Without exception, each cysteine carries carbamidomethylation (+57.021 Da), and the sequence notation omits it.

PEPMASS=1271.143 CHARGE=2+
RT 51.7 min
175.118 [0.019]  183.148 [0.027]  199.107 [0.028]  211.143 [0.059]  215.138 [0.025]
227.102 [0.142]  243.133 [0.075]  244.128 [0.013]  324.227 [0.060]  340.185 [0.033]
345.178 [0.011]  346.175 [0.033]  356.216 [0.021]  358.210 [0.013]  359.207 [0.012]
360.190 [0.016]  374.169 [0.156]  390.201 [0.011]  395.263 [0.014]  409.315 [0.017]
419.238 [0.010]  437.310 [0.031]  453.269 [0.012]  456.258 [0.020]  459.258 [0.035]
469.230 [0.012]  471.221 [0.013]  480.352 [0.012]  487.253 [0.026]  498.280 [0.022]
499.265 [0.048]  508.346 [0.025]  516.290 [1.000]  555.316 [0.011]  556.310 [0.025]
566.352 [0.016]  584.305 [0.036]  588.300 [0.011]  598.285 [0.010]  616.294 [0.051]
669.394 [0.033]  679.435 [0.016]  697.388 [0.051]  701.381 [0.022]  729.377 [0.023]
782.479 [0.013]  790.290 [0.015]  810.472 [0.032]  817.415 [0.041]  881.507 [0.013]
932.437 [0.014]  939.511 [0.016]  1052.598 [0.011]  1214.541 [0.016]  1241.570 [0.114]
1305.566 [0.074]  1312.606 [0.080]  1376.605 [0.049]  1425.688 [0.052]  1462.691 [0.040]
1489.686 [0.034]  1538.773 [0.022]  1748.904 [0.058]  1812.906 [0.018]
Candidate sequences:
  IELPEFPLLLAPM(ox)EDVSDPPFR, probability 98%
Monoisotopic mass: 2540.2873 Da; Matched intensity: 84%; Backbone bonds with an ion: 13 of 21; Protein match: tRNA-dihydrouridine synthase (Fjoh_1074, A5FL15); Taxon: Flavobacterium johnsoniae; Cleavage: one end was not made by the enzyme; Residues whose order the peaks leave open: I1-E2, E5-F6, P7-L8, P12-E14, V16-D18, P20-F21
Labelled peaks: 175.118 [y1] | 183.148 [int LP-CO] | 199.107 [int PE-CO] | 211.143 [int LP] | 215.138 [a2] | 227.102 [int PE] | 243.133 [b2] | 324.227 [int PLL] | 340.185 [int ELP] | 356.216 [b3] | 358.210 [int FPL] | 374.169 [int PEF] | 395.263 [int LLAP] | 419.238 [y3] | 437.310 [int PLLL] | 453.269 [b4] | 471.221 [int PEFP] | 487.253 [int LPEF] | 498.280 [y4-H2O] | 499.265 [y4-NH3] | 508.346 [int PLLLA] | 516.290 [y4] | 584.305 [int PEFPL] | 697.388 [int PEFPLL] | 701.381 [a6] | 729.377 [b6] | 817.415 [y7] | 932.437 [y8] | 939.511 [b8] | 1052.598 [b9] | 1241.570 [y11-CH4SO] | 1305.566 [y11] | 1312.606 [y12-CH4SO] | 1376.605 [y12] | 1425.688 [y13-CH4SO] | 1489.686 [y13] | 1538.773 [y14-CH4SO] | 1748.904 [y16-CH4SO] | 1812.906 [y16]

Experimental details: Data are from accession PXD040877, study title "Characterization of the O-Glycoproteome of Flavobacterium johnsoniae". The analysed material came from Flavobacterium johnsoniae UW101. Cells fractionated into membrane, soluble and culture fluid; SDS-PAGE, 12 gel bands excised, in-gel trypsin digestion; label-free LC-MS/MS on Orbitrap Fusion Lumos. Experimental condition: strain: UW101; material: soluble fraction; extract: SDS-PAGE gel bands, trypsin digest. The proteins had been digested by trypsin. The mass spectrometer was Orbitrap Fusion Lumos.